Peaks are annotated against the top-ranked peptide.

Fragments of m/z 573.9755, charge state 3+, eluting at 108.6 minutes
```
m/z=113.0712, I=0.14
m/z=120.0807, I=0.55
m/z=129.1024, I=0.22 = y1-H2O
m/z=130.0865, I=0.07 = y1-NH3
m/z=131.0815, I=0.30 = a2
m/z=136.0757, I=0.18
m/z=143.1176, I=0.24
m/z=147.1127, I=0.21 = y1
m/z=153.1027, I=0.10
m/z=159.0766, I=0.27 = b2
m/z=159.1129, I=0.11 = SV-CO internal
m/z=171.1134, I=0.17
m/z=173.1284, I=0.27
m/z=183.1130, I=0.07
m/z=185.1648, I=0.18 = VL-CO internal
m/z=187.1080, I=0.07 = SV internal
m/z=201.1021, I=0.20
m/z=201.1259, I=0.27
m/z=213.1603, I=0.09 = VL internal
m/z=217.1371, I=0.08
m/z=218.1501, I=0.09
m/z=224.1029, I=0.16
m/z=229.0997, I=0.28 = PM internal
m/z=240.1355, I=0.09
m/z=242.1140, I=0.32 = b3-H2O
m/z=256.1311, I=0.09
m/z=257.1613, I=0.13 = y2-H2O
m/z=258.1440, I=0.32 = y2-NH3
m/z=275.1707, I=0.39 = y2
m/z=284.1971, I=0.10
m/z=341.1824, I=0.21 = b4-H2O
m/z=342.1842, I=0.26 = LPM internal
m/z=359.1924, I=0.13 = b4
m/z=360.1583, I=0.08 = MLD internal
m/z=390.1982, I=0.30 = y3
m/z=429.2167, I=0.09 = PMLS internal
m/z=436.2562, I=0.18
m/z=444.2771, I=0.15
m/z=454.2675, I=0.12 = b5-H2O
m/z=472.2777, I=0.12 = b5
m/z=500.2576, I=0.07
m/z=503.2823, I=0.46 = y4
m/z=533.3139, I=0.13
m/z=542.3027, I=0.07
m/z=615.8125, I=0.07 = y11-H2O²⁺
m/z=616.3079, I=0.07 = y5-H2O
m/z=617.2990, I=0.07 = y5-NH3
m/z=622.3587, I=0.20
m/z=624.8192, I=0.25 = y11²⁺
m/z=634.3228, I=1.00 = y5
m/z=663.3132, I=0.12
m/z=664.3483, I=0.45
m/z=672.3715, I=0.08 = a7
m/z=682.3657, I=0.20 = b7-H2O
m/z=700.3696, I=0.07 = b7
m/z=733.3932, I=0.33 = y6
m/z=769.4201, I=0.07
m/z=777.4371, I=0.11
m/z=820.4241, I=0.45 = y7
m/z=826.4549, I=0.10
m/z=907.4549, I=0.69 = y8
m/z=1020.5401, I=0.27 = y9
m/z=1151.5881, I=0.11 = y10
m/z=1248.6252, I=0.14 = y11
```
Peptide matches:
  GTTVLPMLSSVMLDQK (0.99)
Modifications: none | Precursor mass error: +5.8 ppm | Share of listed intensity explained: 66% | Observed mass: 1718.905 Da | Residues whose order the peaks leave open: G1-T2, T3-V4

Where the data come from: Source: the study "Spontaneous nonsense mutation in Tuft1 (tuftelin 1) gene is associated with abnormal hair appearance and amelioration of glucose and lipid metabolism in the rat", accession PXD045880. The material is from Rattus norvegicus. The study asks how a spontaneous nonsense mutation in the Tuft1 gene, found in the BXH6 recombinant inbred rat strain, affects glucose and lipid metabolism. Liver proteomes of four wild-type and four Tuft1 mutant BXH6 rats were compared by label-free DDA proteomics. Liver powder solubilised in 1% SDS, reduced with TCEP, alkylated with MMTS, SP4 cleanup, Lys-C/trypsin digestion, C18 desalting; 50 cm C18 nanoLC, 120 min gradient, Orbitrap Exploris 480 DDA with FAIMS (-40/-60 V). Proteolytic enzyme: trypsin. Note that the data were acquired on Orbitrap Exploris 480 with HCD fragmentation.